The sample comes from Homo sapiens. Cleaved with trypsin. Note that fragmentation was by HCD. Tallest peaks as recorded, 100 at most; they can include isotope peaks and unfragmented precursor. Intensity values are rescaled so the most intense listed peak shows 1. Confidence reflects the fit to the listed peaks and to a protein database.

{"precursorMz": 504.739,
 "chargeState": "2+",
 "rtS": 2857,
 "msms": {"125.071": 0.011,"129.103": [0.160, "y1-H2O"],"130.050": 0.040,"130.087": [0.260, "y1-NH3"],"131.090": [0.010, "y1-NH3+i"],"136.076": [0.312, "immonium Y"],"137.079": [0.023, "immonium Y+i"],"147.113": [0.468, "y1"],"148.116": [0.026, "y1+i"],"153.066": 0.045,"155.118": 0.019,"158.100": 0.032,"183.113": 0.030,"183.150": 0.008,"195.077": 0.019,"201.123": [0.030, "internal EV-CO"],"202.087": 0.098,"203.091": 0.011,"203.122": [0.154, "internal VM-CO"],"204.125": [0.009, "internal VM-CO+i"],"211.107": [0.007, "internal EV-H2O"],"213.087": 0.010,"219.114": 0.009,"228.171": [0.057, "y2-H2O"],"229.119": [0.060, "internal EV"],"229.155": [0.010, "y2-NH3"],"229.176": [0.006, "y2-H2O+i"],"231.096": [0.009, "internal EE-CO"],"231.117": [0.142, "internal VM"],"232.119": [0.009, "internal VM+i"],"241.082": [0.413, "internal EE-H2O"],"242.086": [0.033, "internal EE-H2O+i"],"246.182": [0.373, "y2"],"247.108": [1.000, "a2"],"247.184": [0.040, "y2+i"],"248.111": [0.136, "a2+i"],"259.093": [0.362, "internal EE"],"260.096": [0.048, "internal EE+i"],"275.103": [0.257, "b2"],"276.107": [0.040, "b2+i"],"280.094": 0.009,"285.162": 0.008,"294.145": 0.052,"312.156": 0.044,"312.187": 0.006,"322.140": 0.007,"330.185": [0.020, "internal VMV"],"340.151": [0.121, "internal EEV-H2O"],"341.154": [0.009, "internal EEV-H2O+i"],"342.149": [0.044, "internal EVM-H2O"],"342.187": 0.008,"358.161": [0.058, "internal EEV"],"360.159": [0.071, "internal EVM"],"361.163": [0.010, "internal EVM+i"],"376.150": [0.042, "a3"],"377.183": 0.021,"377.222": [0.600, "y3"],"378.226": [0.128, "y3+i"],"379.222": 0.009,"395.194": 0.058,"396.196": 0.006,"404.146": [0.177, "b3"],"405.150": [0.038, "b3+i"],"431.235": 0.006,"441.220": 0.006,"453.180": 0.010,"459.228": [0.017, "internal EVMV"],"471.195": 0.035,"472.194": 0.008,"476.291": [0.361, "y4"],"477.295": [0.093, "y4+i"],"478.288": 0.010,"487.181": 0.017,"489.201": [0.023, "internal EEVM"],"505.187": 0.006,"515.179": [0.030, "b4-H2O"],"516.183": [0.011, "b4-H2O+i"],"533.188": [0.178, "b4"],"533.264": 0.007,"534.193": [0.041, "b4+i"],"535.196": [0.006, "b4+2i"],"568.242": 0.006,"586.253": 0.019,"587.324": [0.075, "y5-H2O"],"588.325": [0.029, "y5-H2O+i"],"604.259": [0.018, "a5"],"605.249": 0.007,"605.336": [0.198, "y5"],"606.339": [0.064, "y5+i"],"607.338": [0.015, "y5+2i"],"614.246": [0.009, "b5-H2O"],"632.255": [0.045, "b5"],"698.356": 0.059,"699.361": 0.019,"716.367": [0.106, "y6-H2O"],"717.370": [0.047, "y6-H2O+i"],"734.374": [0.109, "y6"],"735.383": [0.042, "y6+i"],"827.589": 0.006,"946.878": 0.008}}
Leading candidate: (-17.03)-QYEEVMVK [0.99]
PTMs: cyclisation to pyroglutamate on the N-terminus; Elemental formula: C45H69N9O15S; Species: Homo sapiens; Order not shown by the fragments: Q1-Y2